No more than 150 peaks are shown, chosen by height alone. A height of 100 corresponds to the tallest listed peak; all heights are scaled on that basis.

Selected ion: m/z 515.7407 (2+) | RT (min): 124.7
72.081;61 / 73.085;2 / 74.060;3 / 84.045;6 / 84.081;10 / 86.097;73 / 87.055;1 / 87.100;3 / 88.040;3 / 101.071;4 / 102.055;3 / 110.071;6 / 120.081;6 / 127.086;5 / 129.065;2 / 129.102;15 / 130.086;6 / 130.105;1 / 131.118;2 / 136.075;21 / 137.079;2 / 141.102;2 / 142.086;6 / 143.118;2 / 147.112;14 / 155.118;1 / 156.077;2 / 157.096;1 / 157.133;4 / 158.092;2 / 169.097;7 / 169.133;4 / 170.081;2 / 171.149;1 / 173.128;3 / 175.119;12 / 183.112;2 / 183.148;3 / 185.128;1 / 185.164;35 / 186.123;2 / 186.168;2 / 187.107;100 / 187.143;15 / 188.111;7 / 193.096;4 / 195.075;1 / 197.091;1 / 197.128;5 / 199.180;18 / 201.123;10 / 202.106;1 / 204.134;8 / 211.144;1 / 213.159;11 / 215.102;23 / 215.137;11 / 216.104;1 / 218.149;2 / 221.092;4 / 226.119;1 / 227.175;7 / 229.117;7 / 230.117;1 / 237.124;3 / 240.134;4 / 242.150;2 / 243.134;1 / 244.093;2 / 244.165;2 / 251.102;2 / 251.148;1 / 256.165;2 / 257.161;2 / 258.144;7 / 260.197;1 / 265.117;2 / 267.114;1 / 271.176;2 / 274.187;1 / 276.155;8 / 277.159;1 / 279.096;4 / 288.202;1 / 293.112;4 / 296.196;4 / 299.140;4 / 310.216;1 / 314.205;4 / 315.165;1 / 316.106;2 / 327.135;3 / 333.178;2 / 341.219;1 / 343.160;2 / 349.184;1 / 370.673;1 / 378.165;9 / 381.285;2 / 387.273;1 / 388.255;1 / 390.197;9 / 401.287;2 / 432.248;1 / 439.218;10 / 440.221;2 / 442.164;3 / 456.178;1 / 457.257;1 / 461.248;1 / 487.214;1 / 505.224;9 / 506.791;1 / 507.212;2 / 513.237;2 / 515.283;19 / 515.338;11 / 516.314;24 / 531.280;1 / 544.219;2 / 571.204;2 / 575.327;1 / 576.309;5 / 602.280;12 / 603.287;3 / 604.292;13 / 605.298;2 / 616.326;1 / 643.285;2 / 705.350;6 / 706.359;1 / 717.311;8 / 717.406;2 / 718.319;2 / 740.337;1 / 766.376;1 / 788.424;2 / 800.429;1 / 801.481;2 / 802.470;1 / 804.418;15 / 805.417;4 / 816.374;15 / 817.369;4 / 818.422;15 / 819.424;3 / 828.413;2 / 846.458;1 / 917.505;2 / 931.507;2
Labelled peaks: y1 (147.11); y2 (276.16); y3 (439.22); y4 (602.28); y5 (717.31); y6 (816.37); b2 (215.10); y1-18 (129.10); y1-17 (130.09); y2-18 (258.14); b2-18 (197.09); a1 (88.04); a2 (187.11); int VDY (378.17); int YYE (456.18); int DYYE (571.20); imm(V) (72.08); imm(E-18) (84.05); imm(K-17) (84.08); imm(E) (102.06); imm(Y) (136.08); imm(V) iso1 (73.09); y1-18 iso1 (130.11); imm(Y) iso1 (137.08); a2 iso1 (188.11); b2 iso1 (216.10); y2 iso1 (277.16); y3 iso1 (440.22); y4 iso1 (603.29); y5 iso1 (718.32)
Best match: DVVDYYEK
Confidence: 0.99
Close rivals: -
Mods: none
Chemical formula: C47H67N9O17
Explained intensity: 39%
Backbone bonds with an ion: 6 of 7
Source protein: RNA-binding motif protein 4.3 (rbm4.3, Q6NXC1)
Residues: 216-223
Measured neutral mass: 1029.467 Da
Order not fixed by the main ion series: D1-V2
Looks chimeric with: VLTLVDGEGK (2+), giving y2 (204.13); b2 (213.16); b3 (314.21); y3 (333.18); y4 (390.20); y5 (505.22); y6 (604.29); y8 (818.42); y9 (931.51)

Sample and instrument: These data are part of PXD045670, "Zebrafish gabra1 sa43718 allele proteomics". This sample is of Danio rerio origin. Experimental condition: material: whole brain homogenate. Digestion was done with trypsin. Recorded on Q Exactive.